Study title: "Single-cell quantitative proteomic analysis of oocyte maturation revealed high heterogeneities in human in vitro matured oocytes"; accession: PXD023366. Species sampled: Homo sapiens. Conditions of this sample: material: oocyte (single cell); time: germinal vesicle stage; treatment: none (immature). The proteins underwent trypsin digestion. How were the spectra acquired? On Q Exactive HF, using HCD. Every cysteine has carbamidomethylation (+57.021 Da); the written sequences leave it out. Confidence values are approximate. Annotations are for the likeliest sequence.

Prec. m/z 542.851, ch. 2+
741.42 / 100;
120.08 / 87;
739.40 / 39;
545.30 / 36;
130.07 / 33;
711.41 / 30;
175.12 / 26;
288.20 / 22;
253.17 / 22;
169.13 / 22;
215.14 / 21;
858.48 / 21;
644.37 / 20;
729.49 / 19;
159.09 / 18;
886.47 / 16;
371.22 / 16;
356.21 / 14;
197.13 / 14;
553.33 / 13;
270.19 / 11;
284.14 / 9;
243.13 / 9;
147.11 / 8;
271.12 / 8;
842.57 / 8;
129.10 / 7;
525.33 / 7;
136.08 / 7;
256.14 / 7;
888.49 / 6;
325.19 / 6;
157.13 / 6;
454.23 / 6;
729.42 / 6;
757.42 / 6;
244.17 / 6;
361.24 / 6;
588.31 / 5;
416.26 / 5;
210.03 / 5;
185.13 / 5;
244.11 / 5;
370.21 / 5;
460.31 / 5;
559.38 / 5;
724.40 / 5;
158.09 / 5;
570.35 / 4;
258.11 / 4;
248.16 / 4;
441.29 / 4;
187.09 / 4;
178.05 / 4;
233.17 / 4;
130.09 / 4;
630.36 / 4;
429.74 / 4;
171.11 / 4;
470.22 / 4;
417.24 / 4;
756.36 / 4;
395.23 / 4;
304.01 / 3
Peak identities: 215.14 = a2 | 729.49 = y7 | 243.13 = b2 | 147.11 = y1 | 842.57 = y8 | 129.10 = y1-H2O | 361.24 = y3 | 460.31 = y4 | 559.38 = y5 | 248.16 = y2 | 130.09 = y1-NH3 | 395.23 = b4-H2O
Hits: {"ELIGLVVLTK": 0.90}
Molecular formula: C51H93N11O14; Calculated monoisotopic mass: 1083.6903 Da; Share of listed intensity explained: 12%; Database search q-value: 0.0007; Taxon: Homo sapiens; Observed mass: 1083.687 Da